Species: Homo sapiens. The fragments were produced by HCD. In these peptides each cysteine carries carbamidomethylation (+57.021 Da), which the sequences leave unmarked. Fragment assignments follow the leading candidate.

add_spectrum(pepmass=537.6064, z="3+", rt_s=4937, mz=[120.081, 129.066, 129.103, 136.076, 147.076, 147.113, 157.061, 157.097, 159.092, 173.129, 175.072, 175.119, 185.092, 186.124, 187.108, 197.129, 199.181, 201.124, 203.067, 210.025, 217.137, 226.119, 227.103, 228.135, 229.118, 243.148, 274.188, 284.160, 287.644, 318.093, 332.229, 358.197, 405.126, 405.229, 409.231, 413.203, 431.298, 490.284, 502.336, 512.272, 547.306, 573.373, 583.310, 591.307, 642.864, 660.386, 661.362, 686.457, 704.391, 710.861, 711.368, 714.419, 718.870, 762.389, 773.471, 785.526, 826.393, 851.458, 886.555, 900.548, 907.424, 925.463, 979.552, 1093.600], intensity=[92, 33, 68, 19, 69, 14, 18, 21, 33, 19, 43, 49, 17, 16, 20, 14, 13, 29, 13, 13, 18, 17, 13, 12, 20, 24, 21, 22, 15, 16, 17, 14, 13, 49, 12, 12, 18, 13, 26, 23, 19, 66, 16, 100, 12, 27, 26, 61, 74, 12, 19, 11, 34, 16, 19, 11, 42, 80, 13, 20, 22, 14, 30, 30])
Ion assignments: 120.081 is F immonium, 147.076 is a2, 157.061 is b2-H2O, 159.092 is W immonium, 175.072 is b2, 175.119 is y1, 201.124 is DI-CO internal, 203.067 is SD internal, 228.135 is IN internal, 229.118 is DI internal, 243.148 is NK internal, 274.188 is y2, 287.644 is y4-NH3++, 318.093 is SDD internal, 405.126 is b4, 405.229 is y3, 490.284 is y7++, 547.306 is y8++, 591.307 is y4, 661.362 is y10++, 704.391 is y5, 718.870 is y11++, 762.389 is y12++, 851.458 is y6, 907.424 is b8, 979.552 is y7, 1093.600 is y8
Possible sequences:
1) SSDDINKFLWMVR [0.99]
Molecular formula: C72H111N19O21S
Protein match: Dolichyl-diphosphooligosaccharide--protein glycosyltransferase subunit STT3A (STT3A, P46977)
Position in protein: 589-601
Measured neutral mass: 1609.797 Da